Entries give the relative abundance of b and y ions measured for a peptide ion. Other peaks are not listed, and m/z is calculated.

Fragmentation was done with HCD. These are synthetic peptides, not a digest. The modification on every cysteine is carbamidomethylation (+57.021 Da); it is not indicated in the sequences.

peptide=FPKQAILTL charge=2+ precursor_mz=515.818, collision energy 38
132.102 = 48 y1
233.150 = 100 y2
245.128 = 10 b2
286.663 = 4 b5²⁺
343.205 = 3 b6²⁺
346.234 = 1 y3
373.223 = 12 b3
442.284 = 2 y8²⁺
501.282 = 15 b4
572.319 = 52 b5
658.413 = 6 y6
685.403 = 67 b6
798.487 = 22 b7
899.535 = 3 b8

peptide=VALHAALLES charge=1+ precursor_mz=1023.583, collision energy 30
171.113 = 2 b2
284.197 = 1 b3
421.256 = 41 b4
492.293 = 68 b5
563.330 = 100 b6
603.335 = 1 y6
676.414 = 85 b7
740.394 = 11 y7
789.498 = 37 b8
853.478 = 3 y8
918.541 = 26 b9
924.515 = 1 y9

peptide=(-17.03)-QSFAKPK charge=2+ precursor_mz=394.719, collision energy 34
147.113 = 15 y1
199.071 = 6 b2
222.152 = 1 y4²⁺
244.166 = 100 y2
295.687 = 13 y5²⁺
339.203 = 3 y6²⁺
346.140 = 8 b3
372.261 = 22 y3
417.177 = 1 b4
443.298 = 28 y4
590.366 = 6 y5
642.325 = 2 b6

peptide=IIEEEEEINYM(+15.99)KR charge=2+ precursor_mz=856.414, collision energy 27
175.119 = 15 y1
227.175 = 54 b2
303.214 = 8 y2
356.218 = 23 b3
450.249 = 8 y3
485.261 = 15 b4
613.313 = 15 y4
614.303 = 23 b5
678.809 = 31 y10²⁺
727.356 = 46 y5
743.346 = 100 b6
799.872 = 38 y12²⁺
840.440 = 38 y6
872.388 = 23 b7
969.482 = 31 y7
1098.525 = 31 y8
1099.515 = 15 b9
1227.567 = 23 y9
1356.610 = 15 y10
1485.653 = 31 y11

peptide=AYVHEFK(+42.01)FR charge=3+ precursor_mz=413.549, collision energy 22
175.119 = 2 y1
235.108 = 8 b2
322.187 = 7 y2
453.235 = 40 y6²⁺
492.293 = 5 y3
502.769 = 100 y7²⁺
584.301 = 55 y8²⁺
639.361 = 7 y4
768.404 = 21 y5
905.463 = 3 y6

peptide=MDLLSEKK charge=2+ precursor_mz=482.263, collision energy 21
247.075 = 100 b2
275.208 = 67 y2
359.229 = 67 y6²⁺
360.159 = 67 b3
491.282 = 100 y4
604.366 = 67 y5
717.451 = 100 y6
832.477 = 100 y7